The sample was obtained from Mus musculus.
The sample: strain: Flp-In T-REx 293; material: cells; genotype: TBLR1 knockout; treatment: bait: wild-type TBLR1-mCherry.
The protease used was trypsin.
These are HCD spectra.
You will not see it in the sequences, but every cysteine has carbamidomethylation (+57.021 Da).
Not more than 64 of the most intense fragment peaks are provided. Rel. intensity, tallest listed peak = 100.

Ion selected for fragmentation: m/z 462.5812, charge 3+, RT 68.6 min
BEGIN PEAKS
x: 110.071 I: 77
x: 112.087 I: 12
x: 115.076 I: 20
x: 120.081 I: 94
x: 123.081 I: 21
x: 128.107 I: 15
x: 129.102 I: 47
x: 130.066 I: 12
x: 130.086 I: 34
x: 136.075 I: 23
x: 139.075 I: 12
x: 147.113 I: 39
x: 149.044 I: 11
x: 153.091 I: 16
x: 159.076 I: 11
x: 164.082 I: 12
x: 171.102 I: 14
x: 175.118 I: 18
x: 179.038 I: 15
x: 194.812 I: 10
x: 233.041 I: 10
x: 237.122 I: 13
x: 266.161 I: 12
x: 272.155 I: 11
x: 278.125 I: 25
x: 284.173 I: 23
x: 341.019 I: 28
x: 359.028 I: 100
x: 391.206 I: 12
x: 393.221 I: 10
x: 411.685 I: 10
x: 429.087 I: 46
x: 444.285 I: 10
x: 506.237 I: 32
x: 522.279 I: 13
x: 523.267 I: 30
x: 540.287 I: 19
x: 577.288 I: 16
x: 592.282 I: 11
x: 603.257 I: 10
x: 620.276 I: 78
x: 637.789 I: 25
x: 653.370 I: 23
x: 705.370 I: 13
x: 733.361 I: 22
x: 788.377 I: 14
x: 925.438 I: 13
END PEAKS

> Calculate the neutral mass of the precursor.
1384.722 Da = 3 × (m/z − 1.00728).

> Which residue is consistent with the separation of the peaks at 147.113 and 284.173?
Spacing 137.060 -> histidine (H), residue mass 137.059.

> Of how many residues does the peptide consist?
11 residues.

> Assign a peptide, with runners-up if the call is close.
[Delta:H(2)C(2)]-HNLDNLLQQHK (85%) / something unlisted (15%)

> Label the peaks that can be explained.
110.071: immonium H
129.102: y1-18
130.086: y1-17
147.113: y1
164.082: b1
266.161: y2-18
278.125: b2
284.173: y2
391.206: b3
506.237: b4
522.279: y4-18
523.267: y4-17
540.287: y4
592.282: a5
603.257: b5-17
620.276: b5
653.370: y5
705.370: a6
733.361: b6